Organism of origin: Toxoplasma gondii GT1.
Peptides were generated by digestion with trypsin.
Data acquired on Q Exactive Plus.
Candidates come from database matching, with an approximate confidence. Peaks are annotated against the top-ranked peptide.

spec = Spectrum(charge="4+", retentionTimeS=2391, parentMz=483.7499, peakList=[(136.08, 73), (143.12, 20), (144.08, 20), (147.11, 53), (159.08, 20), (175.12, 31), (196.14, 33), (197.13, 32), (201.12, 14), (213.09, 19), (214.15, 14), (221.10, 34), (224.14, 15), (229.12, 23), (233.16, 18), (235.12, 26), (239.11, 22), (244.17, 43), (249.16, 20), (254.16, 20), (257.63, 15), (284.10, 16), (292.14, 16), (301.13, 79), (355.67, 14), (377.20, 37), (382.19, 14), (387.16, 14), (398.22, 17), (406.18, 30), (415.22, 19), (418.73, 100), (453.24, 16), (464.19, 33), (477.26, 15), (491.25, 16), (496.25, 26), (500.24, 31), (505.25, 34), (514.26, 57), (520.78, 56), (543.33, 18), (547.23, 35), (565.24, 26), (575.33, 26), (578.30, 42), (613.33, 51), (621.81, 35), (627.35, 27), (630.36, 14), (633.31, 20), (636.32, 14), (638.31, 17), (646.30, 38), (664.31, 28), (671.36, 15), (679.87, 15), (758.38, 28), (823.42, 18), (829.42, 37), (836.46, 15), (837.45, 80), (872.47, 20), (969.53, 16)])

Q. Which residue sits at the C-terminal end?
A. Lysine, symbol K.

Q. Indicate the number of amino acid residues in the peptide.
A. It has 16 residues.

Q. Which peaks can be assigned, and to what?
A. 147.11 y_1, 872.47 y_7, 969.53 y_8, 520.78 y_9++, 578.30 y_10++, 301.13 b_2, 464.19 b_3, 565.24 b_4, 664.31 b_5, 547.23 b_4-H2O, 646.30 b_5-H2O, 292.14 internal PGH, 136.08 imm. Y

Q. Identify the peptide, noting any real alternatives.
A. YHYTVIDAPGHRDFIK
Confidence: 0.99
Close rivals: none close
Probably co-isolated: QLLLDRDPHGNVQVAMIHTEK, 5+, precursor 483.66. Ions: 377.20 y_3, 514.26 y_4, 627.35 y_5, 758.38 y_6, 829.42 y_7